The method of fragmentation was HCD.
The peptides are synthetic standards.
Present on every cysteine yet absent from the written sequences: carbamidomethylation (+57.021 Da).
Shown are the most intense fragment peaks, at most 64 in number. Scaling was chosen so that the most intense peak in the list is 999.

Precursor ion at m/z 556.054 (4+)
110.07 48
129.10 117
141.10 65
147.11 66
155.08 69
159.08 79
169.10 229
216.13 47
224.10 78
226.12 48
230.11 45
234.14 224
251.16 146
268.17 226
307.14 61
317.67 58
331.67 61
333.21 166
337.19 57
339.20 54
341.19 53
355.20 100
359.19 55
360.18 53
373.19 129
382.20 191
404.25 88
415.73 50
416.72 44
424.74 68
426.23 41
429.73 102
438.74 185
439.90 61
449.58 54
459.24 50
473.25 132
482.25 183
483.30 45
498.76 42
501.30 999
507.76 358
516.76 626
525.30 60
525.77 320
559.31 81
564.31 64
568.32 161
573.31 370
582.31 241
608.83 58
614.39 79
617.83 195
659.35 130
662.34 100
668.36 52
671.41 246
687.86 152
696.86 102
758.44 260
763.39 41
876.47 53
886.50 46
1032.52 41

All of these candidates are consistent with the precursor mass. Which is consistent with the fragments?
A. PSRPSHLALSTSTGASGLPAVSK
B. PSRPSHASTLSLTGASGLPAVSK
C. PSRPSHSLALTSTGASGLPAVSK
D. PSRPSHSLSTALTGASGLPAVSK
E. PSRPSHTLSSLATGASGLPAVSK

E, i.e. PSRPSHTLSSLATGASGLPAVSK.

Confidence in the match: 0.99
Peak labels: immonium H at 110.07; y1-H2O at 129.10; int PA-CO at 141.10; y1 at 147.11; int TG at 159.08; int PA at 169.10; y2-H2O at 216.13; int ATG at 230.11; y2 at 234.14; y5(2+) at 251.16; int GLP at 268.17; b6(2+) at 331.67; y3 at 333.21; int GLPA at 339.20; b3 at 341.19; int SGLP at 355.20; int SSLA at 359.19; b7-H2O(2+) at 373.19; b7(2+) at 382.20; y4 at 404.25; b8-H2O(2+) at 429.73; b8(2+) at 438.74; b9-H2O(2+) at 473.25; b9(2+) at 482.25; y5 at 501.30; b10-H2O(2+) at 516.76; b10(2+) at 525.77; b11-H2O(2+) at 573.31; b11(2+) at 582.31; b12-H2O(2+) at 608.83; y6 at 614.39; b12(2+) at 617.83; b13-H2O(2+) at 659.35; b6 at 662.34; b13(2+) at 668.36; y7 at 671.41; b14-H2O(2+) at 687.86; b14(2+) at 696.86; y8 at 758.44; b7 at 763.39; b8 at 876.47; y10 at 886.50; b10-H2O at 1032.52